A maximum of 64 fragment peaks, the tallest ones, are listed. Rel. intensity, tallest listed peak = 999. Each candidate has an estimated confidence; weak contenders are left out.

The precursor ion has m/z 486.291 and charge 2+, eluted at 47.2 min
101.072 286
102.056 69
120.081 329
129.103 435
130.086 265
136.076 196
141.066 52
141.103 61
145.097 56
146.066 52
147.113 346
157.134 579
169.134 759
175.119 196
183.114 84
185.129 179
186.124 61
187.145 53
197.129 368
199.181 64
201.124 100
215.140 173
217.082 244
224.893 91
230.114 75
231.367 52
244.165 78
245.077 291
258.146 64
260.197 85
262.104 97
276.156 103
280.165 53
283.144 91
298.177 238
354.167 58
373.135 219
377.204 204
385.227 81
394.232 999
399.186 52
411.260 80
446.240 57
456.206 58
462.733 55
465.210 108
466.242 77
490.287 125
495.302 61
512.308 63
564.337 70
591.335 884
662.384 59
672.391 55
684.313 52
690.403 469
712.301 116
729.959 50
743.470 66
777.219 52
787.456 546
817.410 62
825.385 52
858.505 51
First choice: LAPVTLTEK
Probability correct: 99%
Mods: none
Chemical formula: C44H78N10O14
Monoisotopic mass: 970.5699 Da
Matched intensity: 66%
Bond coverage: 7 of 8
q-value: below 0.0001
Observed mass: 970.567 Da
Residues whose order the peaks leave open: L1-A2
Fragment ions: 102.056: immonium E, 129.103: y1-H2O, 130.086: y1-NH3, 147.113: y1, 157.134: a2, 169.134: int. PV-CO, 183.114: int. VT-H2O, 185.129: b2, 187.145: int. TL-CO, 197.129: int. PV, 201.124: int. VT, 215.140: int. TL, 258.146: y2-H2O, 276.156: y2, 280.165: int. PVT-H2O, 298.177: int. PVT, 377.204: y3, 385.227: y7-H2O++, 394.232: y7++, 411.260: int. PVTL, 490.287: y4, 512.308: int. PVTLT, 591.335: y5, 672.391: y6-H2O, 690.403: y6, 787.456: y7

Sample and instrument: The sample: organism: Arabidopsis thaliana; strain: Col-0; material: purified chloroplasts from rosette leaves; time: about 9 weeks after sowing; medium: potting mix, short day (10 h light); extract: PreOmics iST lysis, S-trap tryptic digest. Proteins were proteolysed with trypsin. The measurements used Q Exactive HF as the mass spectrometer and HCD for fragmentation.